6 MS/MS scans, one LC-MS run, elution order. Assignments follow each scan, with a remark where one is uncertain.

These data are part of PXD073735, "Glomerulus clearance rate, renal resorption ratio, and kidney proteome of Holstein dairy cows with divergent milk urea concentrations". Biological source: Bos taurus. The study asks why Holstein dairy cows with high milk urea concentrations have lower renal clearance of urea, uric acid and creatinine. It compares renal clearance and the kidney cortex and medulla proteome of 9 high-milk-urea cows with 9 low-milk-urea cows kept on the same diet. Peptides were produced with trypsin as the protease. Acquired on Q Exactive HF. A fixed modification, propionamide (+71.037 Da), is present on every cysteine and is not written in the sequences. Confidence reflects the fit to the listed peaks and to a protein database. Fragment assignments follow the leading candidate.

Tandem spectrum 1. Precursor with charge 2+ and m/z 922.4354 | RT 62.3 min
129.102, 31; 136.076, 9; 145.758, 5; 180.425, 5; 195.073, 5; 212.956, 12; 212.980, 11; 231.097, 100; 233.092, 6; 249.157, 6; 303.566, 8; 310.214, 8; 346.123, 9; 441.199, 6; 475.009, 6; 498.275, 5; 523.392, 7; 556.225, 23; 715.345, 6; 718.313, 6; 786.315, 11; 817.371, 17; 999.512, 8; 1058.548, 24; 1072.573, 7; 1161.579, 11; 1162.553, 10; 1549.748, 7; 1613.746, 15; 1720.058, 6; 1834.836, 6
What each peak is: 231.097 (y2), 1058.548 (b10), 556.225 (int PLDDD), 1613.746 (b15), 786.315 (y7), 346.123 (y3), 310.214 (int PIV), 441.199 (int DPLD)
Plausible peptides:
1) KIPIVSSM[Oxidation]ADPLDDDPD (low)

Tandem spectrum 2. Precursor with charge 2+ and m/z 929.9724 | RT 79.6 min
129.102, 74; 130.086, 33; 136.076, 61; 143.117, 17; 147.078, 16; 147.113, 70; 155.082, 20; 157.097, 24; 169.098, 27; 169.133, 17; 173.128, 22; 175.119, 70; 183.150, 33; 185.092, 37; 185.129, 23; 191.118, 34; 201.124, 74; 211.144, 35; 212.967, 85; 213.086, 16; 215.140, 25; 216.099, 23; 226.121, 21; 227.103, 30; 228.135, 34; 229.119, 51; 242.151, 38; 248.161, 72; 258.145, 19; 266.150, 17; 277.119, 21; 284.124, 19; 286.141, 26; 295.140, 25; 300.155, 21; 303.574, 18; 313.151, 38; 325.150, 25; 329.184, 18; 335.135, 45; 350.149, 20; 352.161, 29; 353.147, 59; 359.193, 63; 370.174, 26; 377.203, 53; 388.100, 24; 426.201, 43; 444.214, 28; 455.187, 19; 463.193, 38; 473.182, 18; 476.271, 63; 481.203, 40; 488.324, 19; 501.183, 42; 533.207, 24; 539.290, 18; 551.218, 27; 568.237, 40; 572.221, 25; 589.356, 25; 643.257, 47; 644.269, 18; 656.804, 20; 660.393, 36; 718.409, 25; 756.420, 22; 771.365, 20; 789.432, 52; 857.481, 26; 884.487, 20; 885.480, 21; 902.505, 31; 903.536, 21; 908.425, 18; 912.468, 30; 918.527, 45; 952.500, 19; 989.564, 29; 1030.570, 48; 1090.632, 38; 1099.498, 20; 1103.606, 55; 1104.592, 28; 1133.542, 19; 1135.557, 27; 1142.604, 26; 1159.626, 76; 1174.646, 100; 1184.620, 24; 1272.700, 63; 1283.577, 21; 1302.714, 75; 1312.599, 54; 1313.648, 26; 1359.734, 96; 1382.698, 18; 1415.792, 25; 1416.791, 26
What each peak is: 1359.734 (y12), 1159.626 (y10), 129.102 (y1-H2O), 248.161 (y2), 147.113 (y1), 359.193 (y3-H2O), 476.271 (y4), 1272.700 (y11), 353.147 (b4-H2O), 377.203 (y3), 789.432 (y7), 1030.570 (y9), 568.237 (b6-H2O), 481.203 (b5-H2O), 313.151 (int PSQ), 660.393 (y6), 130.086 (y1-NH3), 370.174 (int GPSQ), 1142.604 (y10-NH3), 589.356 (y5), 295.140 (int PSQ-H2O), 284.124 (b3), 329.184 (int QSL)
Plausible peptides:
1) EGPSQSLEQLEALVETK selected as M+1 (very high)
Source protein: Homer scaffold protein 3 (HOMER3, F1MW19)
Residues whose order the peaks leave open: E1-P3, S4-Q5, Q9-L10

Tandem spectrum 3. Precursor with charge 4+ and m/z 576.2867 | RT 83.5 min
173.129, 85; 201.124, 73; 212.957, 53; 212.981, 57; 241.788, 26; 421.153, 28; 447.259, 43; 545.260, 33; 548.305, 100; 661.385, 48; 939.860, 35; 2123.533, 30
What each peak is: 548.305 (y5), 173.129 (a2), 201.124 (b2), 661.385 (y6), 447.259 (y4), 545.260 (b6)
Plausible peptides:
1) SIASADMDFNQLEAFLTAQTK selected as M+1 (high)
Source protein: COMM domain-containing protein 1 (COMMD1, F1N3M7)
Residues whose order the peaks leave open: S1-I2, A3-D6, M7-F15, A18-K21

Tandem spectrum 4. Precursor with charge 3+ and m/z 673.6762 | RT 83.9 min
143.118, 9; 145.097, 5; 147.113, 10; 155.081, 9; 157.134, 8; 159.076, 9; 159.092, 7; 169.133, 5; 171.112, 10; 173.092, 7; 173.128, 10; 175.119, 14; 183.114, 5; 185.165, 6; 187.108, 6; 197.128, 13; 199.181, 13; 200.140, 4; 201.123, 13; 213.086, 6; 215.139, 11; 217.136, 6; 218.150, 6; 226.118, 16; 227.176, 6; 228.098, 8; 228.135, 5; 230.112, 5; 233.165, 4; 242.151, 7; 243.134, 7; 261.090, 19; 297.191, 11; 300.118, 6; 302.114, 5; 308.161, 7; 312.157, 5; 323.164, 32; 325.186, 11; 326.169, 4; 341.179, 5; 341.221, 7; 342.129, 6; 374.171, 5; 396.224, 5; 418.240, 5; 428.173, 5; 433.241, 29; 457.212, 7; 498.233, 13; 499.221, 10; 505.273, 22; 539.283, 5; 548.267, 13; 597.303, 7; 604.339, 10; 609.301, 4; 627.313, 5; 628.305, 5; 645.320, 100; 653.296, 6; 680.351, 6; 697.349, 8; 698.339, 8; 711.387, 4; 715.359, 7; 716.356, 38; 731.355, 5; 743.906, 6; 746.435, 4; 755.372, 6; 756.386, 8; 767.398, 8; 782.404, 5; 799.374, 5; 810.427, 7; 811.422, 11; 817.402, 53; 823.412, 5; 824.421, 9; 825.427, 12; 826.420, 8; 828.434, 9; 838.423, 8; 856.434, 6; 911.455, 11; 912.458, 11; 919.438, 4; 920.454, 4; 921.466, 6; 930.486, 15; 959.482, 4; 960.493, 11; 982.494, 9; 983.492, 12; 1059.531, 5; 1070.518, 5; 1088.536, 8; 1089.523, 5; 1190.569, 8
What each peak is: 645.320 (y6), 817.402 (y8), 716.356 (y7), 323.164 (y6++), 433.241 (y4), 261.090 (int ME), 930.486 (y9), 197.128 (int IT-H2O), 548.267 (y5), 199.181 (int LI-CO), 201.123 (y2-NH3), 811.422 (b8-NH3), 960.493 (b9 M+1), 215.139 (int IT), 147.113 (y1), 159.076 (b2), 155.081 (int TA-H2O), 228.098 (b3-H2O), 698.339 (b7-NH3), 697.349 (b7-H2O), 1190.569 (y11), 1088.536 (b10), 243.134 (int LE), 810.427 (b8-H2O), 173.092 (int TA), 715.359 (b7), 341.221 (int NLI), 921.466 (y17-H2O++), 227.176 (int LI), 218.150 (y2), 213.086 (int PD), 300.118 (int PDS), 145.097 (int TA-CO), 1059.531 (y10), 1070.518 (b10-H2O), 627.313 (y6-H2O), 428.173 (int PDSQ), 374.171 (int IME), 228.135 (int NL), 341.179 (b4-H2O), 200.140 (y2-H2O), 959.482 (b9)
Plausible peptides:
1) GTSLENLIMEITAPDSQAK selected as M+1 (very high)
Source protein: Microtubule actin crosslinking factor 1 (MACF1, A0AAA9T0L5)
Residues whose order the peaks leave open: G1-T2, S3-L7, S16-Q17

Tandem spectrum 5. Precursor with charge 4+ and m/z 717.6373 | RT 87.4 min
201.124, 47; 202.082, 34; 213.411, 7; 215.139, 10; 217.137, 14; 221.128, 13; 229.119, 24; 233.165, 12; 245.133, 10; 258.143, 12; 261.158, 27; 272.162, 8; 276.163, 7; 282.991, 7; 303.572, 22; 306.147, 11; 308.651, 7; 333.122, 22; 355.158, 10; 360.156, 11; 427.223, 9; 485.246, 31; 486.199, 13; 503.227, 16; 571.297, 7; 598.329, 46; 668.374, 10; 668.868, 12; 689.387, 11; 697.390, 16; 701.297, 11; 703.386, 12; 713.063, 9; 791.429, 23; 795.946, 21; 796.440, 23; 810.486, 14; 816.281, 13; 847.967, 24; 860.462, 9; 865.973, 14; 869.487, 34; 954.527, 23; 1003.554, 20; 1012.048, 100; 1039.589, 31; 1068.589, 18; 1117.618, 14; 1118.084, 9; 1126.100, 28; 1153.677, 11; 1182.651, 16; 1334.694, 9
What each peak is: 1012.048 (y18++), 201.124 (int IS), 598.329 (y5), 202.082 (int SN), 869.487 (y15++), 1039.589 (y9), 485.246 (y4), 1126.100 (y20++), 261.158 (y2), 229.119 (int LD), 954.527 (y17++), 333.122 (int SNM), 795.946 (y14++), 1003.554 (y18-NH3++), 1068.589 (y19++), 697.390 (y6), 503.227 (b5), 1182.651 (y21++), 217.137 (int ML-CO), 810.486 (y7), 486.199 (b5-NH3), 258.143 (b3), 360.156 (int MLD), 355.158 (b4-NH3), 215.139 (int TL), 245.133 (int ML)
Plausible peptides:
1) GISNMLDIN[Deamidated]GLFTLSHITQLVLSHNK selected as M+1 (high)
Source protein: Ras suppressor protein 1 (RSU1, Q5E9C0)
Residues whose order the peaks leave open: G1-S3, N4-M5, G10-L11, T13-I17, T18-Q19, S23-H24, N25-K26

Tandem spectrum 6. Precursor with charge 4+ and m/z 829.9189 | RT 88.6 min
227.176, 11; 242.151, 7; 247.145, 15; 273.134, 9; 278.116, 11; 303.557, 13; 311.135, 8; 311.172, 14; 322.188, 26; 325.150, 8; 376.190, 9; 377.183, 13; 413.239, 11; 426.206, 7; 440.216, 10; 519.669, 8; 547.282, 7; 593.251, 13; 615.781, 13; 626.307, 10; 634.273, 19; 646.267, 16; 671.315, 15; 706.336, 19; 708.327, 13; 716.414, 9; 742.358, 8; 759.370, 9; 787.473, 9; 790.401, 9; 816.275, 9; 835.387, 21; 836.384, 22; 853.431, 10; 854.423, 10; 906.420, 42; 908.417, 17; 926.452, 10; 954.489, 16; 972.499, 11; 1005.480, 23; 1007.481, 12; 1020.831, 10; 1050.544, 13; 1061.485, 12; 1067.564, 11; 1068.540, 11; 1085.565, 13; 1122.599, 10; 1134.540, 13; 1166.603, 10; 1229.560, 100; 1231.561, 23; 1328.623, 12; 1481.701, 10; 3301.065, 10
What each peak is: 1229.560 (y11), 322.188 (y2), 954.489 (b10-H2O), 671.315 (y5), 377.183 (int YNV), 1085.565 (b11), 1061.485 (y9), 1328.623 (y12), 1067.564 (b11-H2O), 972.499 (b10), 413.239 (int ILEG), 1068.540 (b11-NH3), 626.307 (b7-H2O), 440.216 (b5-H2O), 854.423 (b9-NH3), 853.431 (b9-H2O), 742.358 (y6)
Plausible peptides:
1) EGAVTSVNLTILEGGVAYNVVPATMSASFDFR selected as M+1 (moderate)
2) EGAVTSVNLTILEGGVAYN[Deamidated]VVPATMSASFDFR (very low)
Either deamidation, or the instrument picked a heavier isotope.
Source protein: N-acyl-aliphatic-L-amino acid amidohydrolase (ACY1, F1MR63)